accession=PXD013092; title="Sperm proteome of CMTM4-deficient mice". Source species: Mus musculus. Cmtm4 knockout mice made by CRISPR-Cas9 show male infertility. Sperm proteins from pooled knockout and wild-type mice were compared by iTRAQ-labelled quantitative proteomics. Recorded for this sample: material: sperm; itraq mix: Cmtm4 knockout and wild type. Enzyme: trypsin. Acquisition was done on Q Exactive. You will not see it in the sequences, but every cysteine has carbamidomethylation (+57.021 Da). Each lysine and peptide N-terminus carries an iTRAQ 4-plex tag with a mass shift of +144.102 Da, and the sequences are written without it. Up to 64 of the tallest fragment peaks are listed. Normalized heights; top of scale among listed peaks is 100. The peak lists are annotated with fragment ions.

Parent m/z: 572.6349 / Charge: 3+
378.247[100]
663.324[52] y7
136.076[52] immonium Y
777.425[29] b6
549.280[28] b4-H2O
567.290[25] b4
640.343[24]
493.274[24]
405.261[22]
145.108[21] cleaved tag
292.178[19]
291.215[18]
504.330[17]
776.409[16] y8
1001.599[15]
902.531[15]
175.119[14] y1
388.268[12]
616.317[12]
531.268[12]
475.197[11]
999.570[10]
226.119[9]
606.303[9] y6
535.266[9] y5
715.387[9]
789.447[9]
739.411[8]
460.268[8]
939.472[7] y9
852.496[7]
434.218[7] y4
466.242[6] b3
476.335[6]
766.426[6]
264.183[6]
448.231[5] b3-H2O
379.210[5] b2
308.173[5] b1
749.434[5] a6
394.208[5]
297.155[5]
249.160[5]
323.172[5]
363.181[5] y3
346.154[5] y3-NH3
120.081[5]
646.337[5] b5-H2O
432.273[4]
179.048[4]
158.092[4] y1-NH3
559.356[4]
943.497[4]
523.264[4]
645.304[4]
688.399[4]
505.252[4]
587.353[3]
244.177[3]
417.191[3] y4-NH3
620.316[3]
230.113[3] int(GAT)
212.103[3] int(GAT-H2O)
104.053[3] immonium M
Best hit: YASTPLYLGATAGMR (0.99)
Monoisotopic mass: 1714.8834 Da | Matched intensity: 42% | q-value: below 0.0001 | Neutral mass: 1714.883 Da